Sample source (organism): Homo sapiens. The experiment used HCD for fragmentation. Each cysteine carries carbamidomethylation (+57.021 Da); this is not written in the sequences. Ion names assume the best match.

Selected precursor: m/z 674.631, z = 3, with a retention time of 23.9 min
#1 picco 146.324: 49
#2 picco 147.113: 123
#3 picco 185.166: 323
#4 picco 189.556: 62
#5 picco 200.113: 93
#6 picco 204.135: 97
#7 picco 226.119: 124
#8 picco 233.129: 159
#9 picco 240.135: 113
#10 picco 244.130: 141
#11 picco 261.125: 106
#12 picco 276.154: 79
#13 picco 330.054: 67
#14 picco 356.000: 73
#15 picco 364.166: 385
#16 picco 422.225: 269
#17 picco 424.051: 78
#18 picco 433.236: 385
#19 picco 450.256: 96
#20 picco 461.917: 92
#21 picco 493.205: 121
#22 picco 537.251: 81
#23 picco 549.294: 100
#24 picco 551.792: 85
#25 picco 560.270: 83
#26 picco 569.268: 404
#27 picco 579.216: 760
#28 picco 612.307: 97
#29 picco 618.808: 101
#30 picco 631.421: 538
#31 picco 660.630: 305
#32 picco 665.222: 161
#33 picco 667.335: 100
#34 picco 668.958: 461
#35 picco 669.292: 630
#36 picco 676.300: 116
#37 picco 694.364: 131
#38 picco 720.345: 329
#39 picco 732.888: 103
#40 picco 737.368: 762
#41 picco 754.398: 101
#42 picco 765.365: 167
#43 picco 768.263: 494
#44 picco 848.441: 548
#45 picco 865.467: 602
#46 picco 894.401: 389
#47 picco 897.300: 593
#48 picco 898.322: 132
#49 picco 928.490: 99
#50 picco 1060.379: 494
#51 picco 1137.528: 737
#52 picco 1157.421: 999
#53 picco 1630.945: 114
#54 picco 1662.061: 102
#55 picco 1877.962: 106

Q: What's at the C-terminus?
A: Lysine, written K.

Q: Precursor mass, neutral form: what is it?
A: Applying (m/z − 1.00728) × 3 yields 2020.871 Da.

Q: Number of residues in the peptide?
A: The peptide is 16 residues long.

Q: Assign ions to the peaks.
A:
mz,ion
147.113,y1
204.135,y2
364.166,y3
493.205,y4
768.263,y6
897.300,y7
1060.379,y8
1157.421,y9
579.216,y9++
200.113,b1
450.256,b3
276.154,b4++
737.368,b6
865.467,b7
433.236,b7++
720.345,b6-NH3
848.441,b7-NH3
618.808,b10-H2O++
668.958,precursor-NH3+++
233.129,int. PY-CO
261.125,int. PY
665.222,int. PYECD
669.292,precursor-NH3+++ isotope

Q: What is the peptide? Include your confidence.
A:
1. (carb)-RIHTGEKPYECDECGK - very strong, 99%

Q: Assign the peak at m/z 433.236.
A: At m/z 433.236: b7++, corresponding to the first 7 residues (RIHTGEK), charge 2+.

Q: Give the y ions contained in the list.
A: y1, y2, y3, y4, y6, y7, y8 and y9.

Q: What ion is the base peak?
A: m/z 1157.421 is identified as y9, representing the last 9 residues (PYECDECGK), charge 1+.